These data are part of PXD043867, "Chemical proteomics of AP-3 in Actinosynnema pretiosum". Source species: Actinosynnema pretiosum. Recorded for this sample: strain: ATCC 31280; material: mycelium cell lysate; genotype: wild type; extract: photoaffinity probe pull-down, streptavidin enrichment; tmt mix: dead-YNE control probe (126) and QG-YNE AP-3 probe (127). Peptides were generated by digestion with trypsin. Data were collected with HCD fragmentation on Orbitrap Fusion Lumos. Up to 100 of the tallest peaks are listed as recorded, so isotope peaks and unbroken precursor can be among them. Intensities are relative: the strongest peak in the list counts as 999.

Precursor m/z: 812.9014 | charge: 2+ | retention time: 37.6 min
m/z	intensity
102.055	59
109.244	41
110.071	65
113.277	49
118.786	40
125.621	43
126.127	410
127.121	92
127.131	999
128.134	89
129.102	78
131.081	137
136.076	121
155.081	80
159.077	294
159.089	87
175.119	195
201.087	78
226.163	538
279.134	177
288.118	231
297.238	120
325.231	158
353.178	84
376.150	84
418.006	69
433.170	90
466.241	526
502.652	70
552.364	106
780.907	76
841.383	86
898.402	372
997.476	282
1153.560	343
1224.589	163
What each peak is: 102.055: imm. E, 131.081: a2, 136.076: imm. Y, 155.081: int GP, 159.077: b2, 175.119: y1, 201.087: int AE, 288.118: b3, 376.150: int PYD, 433.170: int GPYD, 466.241: y4, 841.383: y7, 898.402: y8, 997.476: y9, 1153.560: y11, 1224.589: y12
Ranking:
#1 SAELAGVVGPYDGYAR [almost certain, 99%]
PTMs: none
Elemental formula: C72H109N19O24
Cleavages seen: 9 of 15
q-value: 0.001
Protein match: Vitamin B12-dependent ribonucleotide reductase (KCV87_13300, A0AA45LAX6)
Protein positions: 478-493
Measured neutral mass: 1623.788 Da